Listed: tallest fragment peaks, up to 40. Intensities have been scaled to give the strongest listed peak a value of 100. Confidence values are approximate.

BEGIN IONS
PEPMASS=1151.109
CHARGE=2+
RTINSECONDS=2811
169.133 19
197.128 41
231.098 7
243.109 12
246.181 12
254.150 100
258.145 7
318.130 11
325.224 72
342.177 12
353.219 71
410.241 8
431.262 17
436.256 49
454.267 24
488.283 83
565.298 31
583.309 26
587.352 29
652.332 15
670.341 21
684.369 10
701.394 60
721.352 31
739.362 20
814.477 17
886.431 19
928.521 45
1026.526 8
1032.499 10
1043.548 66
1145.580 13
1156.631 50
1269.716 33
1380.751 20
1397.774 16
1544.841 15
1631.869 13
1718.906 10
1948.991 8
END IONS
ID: [Delta:H(2)C(2)]-VAGVTESSFQLIDNINVGGQVK
Certainty: 90%
PTMs: an acetaldehyde adduct on the N-terminus; Monoisotopic mass: 2300.2012 Da; Intensity explained: 97%; Cleavages seen: 18 of 21; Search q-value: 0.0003; From protein: Hypothetical lipoprotein (Fjoh_0259, A5FNC9); Location: 134-155; Residues the ladder does not order: V1-A2, G19-Q20, V21-K22
Interpreted peaks:
169.133  a2
197.128  b2
231.098  int. TE
243.109  int. GGQ
246.181  y2
254.150  b3
258.145  int. GVT
318.130  int. TES
325.224  a4
342.177  int. NIN
353.219  b4
431.262  y4
436.256  b5-H2O
454.267  b5
488.283  y5
565.298  b6-H2O
583.309  b6
587.352  y6
652.332  b7-H2O
670.341  b7
684.369  y7-NH3
701.394  y7
739.362  b8-H2O
814.477  y8
886.431  b9-H2O
928.521  y9
1026.526  y10-NH3
1032.499  b10
1043.548  y10
1145.580  b11
1156.631  y11
1269.716  y12
1380.751  y13-NH3
1397.774  y13
1544.841  y14
1631.869  y15
1718.906  y16
1948.991  y18

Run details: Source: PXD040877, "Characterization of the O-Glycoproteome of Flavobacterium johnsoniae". Sample: Flavobacterium johnsoniae UW101. Recorded for this sample: strain: UW101; extract: SDS-PAGE gel bands, trypsin digest. Protein cleavage by trypsin. The mass spectrometer used for acquisition was Orbitrap Fusion Lumos.